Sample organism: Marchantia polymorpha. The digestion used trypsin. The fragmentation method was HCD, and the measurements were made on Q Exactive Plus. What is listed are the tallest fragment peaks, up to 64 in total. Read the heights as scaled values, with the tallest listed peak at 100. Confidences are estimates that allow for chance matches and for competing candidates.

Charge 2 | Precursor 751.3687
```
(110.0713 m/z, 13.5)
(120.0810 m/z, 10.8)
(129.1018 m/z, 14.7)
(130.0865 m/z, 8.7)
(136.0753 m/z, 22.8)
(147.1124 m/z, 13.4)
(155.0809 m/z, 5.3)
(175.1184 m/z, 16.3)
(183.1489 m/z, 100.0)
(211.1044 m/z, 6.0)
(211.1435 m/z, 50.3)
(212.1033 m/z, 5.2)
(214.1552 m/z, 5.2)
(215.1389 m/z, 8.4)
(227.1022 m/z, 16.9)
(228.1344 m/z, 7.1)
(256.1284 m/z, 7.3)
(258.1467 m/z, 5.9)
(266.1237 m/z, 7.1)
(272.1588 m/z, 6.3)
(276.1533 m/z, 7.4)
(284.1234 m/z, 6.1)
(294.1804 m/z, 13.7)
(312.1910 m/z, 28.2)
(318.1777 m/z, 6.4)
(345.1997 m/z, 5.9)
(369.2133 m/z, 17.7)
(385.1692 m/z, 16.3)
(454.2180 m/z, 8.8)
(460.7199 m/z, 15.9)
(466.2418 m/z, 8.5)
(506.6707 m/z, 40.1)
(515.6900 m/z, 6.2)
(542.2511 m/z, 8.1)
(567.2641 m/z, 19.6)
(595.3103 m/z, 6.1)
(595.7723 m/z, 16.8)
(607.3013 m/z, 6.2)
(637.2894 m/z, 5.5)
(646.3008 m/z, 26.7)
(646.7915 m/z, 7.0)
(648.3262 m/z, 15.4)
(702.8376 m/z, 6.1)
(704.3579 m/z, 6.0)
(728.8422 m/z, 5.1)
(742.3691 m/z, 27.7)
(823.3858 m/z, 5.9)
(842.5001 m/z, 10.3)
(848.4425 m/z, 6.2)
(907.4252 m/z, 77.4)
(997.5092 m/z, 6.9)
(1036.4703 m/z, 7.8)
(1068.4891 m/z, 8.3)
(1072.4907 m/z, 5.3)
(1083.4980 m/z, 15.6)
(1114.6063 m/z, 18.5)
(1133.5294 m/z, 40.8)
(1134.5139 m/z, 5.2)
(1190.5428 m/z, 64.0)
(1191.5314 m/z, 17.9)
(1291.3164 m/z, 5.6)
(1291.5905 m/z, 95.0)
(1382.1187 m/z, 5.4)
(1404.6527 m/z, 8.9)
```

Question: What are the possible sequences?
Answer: PITGPEPNTEQYR
Chance of being right: 0.99

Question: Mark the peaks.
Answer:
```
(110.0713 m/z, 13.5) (unassigned)
(120.0810 m/z, 10.8) (unassigned)
(129.1018 m/z, 14.7) (unassigned)
(130.0865 m/z, 8.7) (unassigned)
(136.0753 m/z, 22.8) (immonium Y)
(147.1124 m/z, 13.4) (unassigned)
(155.0809 m/z, 5.3) (int. GP)
(175.1184 m/z, 16.3) (y1)
(183.1489 m/z, 100.0) (a2)
(211.1044 m/z, 6.0) (unassigned)
(211.1435 m/z, 50.3) (b2)
(212.1033 m/z, 5.2) (int. PN)
(214.1552 m/z, 5.2) (unassigned)
(215.1389 m/z, 8.4) (int. IT)
(227.1022 m/z, 16.9) (int. PE)
(228.1344 m/z, 7.1) (unassigned)
(256.1284 m/z, 7.3) (int. TGP)
(258.1467 m/z, 5.9) (unassigned)
(266.1237 m/z, 7.1) (unassigned)
(272.1588 m/z, 6.3) (int. ITG)
(276.1533 m/z, 7.4) (unassigned)
(284.1234 m/z, 6.1) (int. GPE)
(294.1804 m/z, 13.7) (b3-H2O)
(312.1910 m/z, 28.2) (b3)
(318.1777 m/z, 6.4) (unassigned)
(345.1997 m/z, 5.9) (unassigned)
(369.2133 m/z, 17.7) (b4)
(385.1692 m/z, 16.3) (int. TGPE)
(454.2180 m/z, 8.8) (y7²⁺)
(460.7199 m/z, 15.9) (unassigned)
(466.2418 m/z, 8.5) (y3)
(506.6707 m/z, 40.1) (unassigned)
(515.6900 m/z, 6.2) (unassigned)
(542.2511 m/z, 8.1) (unassigned)
(567.2641 m/z, 19.6) (y9²⁺)
(595.3103 m/z, 6.1) (b6)
(595.7723 m/z, 16.8) (y10²⁺)
(607.3013 m/z, 6.2) (unassigned)
(637.2894 m/z, 5.5) (y11-H2O²⁺)
(646.3008 m/z, 26.7) (y11²⁺)
(646.7915 m/z, 7.0) (unassigned)
(648.3262 m/z, 15.4) (unassigned)
(702.8376 m/z, 6.1) (y12²⁺)
(704.3579 m/z, 6.0) (unassigned)
(728.8422 m/z, 5.1) (unassigned)
(742.3691 m/z, 27.7) (precursor-H2O²⁺)
(823.3858 m/z, 5.9) (unassigned)
(842.5001 m/z, 10.3) (unassigned)
(848.4425 m/z, 6.2) (unassigned)
(907.4252 m/z, 77.4) (y7)
(997.5092 m/z, 6.9) (unassigned)
(1036.4703 m/z, 7.8) (y8)
(1068.4891 m/z, 8.3) (unassigned)
(1072.4907 m/z, 5.3) (unassigned)
(1083.4980 m/z, 15.6) (unassigned)
(1114.6063 m/z, 18.5) (unassigned)
(1133.5294 m/z, 40.8) (y9)
(1134.5139 m/z, 5.2) (unassigned)
(1190.5428 m/z, 64.0) (y10)
(1191.5314 m/z, 17.9) (unassigned)
(1291.3164 m/z, 5.6) (unassigned)
(1291.5905 m/z, 95.0) (y11)
(1382.1187 m/z, 5.4) (unassigned)
(1404.6527 m/z, 8.9) (y12)
```

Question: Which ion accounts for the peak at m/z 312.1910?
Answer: m/z: 312.1910 | Ion: b3 | Description: the first 3 residues (PIT), charge 1+